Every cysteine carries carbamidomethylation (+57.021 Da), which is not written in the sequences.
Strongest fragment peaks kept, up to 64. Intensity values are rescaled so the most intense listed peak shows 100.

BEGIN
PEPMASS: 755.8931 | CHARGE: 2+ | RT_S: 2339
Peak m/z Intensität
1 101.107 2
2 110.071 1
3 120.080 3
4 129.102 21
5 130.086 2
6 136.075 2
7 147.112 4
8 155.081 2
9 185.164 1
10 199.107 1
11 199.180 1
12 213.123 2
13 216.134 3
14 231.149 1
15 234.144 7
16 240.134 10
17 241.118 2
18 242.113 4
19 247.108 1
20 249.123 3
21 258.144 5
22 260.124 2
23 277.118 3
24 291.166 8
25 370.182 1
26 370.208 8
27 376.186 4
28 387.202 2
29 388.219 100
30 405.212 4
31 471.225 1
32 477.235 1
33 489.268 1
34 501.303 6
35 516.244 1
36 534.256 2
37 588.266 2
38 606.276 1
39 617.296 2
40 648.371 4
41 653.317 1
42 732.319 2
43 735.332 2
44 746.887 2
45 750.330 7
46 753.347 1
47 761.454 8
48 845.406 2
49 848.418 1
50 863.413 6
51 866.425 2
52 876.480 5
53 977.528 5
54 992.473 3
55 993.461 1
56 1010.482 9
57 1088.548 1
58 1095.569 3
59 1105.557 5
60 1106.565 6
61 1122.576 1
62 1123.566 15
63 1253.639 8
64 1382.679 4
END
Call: KEFETN(+0.98)LFIPGSK
Reliability: 99%
PTMs: deamidation on N6 | Protein's organism: Prevotella intermedia
Interpreted peaks: 101.107 = a1 | 120.080 = immonium F | 129.102 = y1-H2O | 130.086 = y1-NH3 | 147.112 = y1 | 155.081 = internal PG | 216.134 = y2-H2O | 234.144 = y2 | 240.134 = b2-H2O | 241.118 = b2-NH3 | 242.113 = internal PGS | 249.123 = internal EF-CO | 258.144 = b2 | 277.118 = internal EF | 291.166 = y3 | 370.208 = y4-H2O | 376.186 = internal N(+0.98)LF | 387.202 = b3-H2O | 388.219 = y4 | 405.212 = b3 | 477.235 = internal TN(+0.98)LF | 489.268 = y9 2+ | 501.303 = y5 | 516.244 = b4-H2O | 534.256 = b4 | 617.296 = b5-H2O | 648.371 = y6 | 732.319 = b6-H2O | 746.887 = parent-H2O 2+ | 750.330 = b6 | 761.454 = y7 | 845.406 = b7-H2O | 863.413 = b7 | 876.480 = y8 | 977.528 = y9 | 992.473 = b8-H2O | 993.461 = b8-NH3 | 1010.482 = b8 | 1095.569 = a9 | 1105.557 = b9-H2O | 1106.565 = y10 | 1123.566 = b9 | 1253.639 = y11 | 1382.679 = y12

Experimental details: Derived from Prevotella intermedia ATCC 25611 = DSM 20706. Digestion: trypsin. Instrument = Orbitrap Fusion Lumos.